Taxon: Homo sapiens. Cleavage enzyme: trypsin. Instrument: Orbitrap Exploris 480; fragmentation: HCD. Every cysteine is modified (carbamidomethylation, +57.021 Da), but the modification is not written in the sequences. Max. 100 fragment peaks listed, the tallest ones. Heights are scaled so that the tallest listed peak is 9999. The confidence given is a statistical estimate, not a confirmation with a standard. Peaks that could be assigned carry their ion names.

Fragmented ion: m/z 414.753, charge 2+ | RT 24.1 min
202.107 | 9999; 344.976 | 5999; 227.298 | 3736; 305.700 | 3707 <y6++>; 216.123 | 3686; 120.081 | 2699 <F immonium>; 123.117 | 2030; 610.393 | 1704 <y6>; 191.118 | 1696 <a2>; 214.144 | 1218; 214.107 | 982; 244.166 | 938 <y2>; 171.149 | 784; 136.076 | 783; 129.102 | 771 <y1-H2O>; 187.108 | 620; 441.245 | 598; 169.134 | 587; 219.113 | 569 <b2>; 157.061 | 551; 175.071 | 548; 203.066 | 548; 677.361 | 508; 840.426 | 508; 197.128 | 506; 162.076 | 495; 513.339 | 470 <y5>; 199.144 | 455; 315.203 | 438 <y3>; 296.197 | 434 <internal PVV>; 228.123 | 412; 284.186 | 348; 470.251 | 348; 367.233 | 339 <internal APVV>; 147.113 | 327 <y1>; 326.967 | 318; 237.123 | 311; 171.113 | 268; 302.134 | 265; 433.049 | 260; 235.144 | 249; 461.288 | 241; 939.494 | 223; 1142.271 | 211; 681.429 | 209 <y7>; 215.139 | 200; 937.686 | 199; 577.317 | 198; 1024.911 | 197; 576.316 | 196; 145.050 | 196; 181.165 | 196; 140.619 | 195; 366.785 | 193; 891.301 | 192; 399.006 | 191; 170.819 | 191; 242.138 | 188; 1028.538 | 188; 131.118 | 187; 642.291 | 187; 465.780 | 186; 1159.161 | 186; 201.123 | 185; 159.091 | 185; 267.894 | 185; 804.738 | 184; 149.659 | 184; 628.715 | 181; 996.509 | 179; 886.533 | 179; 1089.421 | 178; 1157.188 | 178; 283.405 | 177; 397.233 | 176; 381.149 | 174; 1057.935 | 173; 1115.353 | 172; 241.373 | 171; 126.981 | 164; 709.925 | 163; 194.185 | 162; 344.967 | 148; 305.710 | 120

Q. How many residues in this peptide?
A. Length: 8 residues.

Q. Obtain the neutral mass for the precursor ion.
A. 827.491 Da, found by subtracting 1.00728 from the m/z and multiplying the difference by 2.

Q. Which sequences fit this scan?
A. FAPVVAPK 99%

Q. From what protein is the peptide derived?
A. Lipoma-preferred partner (LPP, Q93052), residues 45 to 52.

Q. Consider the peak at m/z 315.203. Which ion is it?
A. What appears at m/z 315.203 is y3, namely the last 3 residues (APK), charge 1+.

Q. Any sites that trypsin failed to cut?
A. None were missed.